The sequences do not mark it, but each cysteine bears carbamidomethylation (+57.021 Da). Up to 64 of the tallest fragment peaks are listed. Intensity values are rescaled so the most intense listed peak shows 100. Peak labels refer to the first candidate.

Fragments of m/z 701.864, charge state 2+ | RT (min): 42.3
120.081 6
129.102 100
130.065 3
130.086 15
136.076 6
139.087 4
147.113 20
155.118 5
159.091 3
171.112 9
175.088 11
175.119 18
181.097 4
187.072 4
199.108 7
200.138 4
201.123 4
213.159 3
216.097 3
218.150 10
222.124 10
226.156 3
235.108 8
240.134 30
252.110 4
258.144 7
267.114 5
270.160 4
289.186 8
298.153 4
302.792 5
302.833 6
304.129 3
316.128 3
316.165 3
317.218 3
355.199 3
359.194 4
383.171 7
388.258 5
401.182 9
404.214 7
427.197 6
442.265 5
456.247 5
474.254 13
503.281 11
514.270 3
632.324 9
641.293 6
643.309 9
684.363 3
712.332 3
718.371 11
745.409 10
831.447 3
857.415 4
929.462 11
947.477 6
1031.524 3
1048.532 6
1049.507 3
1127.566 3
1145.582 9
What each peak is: y1 +K 147.113; y2 +A 218.150; y3 +A 289.186; y4 +D 404.214; y5 +V 503.281; y6 +E 632.324; y7 +L 745.409; y8 +W(+15.99) 947.477; y9 +T 1048.532; y10 +P 1145.582; b2 +EK 258.144; b3 +P 355.199; b4 +T 456.247; y1-H2O 129.102; y1-NH3 130.086; y2-H2O 200.138; y2-NH3 201.123; y10-H2O 1127.566; b2-H2O 240.134; b5-NH3 641.293; PTW(+15.99)-H2O internal 383.171; PTW(+15.99) internal 401.182; PTW(+15.99)L internal 514.270; PTW(+15.99)LE internal 643.309; imm W 159.091
Candidate: EKPTW(+15.99)LEVDAAK
Probability: 0.90
Modifications: oxidation on W5 | Monoisotopic mass: 1401.7140 Da | Protein match: Small ribosomal subunit protein uS4 (rpsD, B4F1K8)

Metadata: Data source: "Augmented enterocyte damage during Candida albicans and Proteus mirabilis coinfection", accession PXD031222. Species in the dataset: Candida albicans and Proteus mirabilis HI4320. The sample: strain: HI4320; medium: KBM cell culture medium; treatment: none (unconditioned medium); time: 5 h. Digestion of the proteins employed trypsin. Which instrument? Q Exactive HF.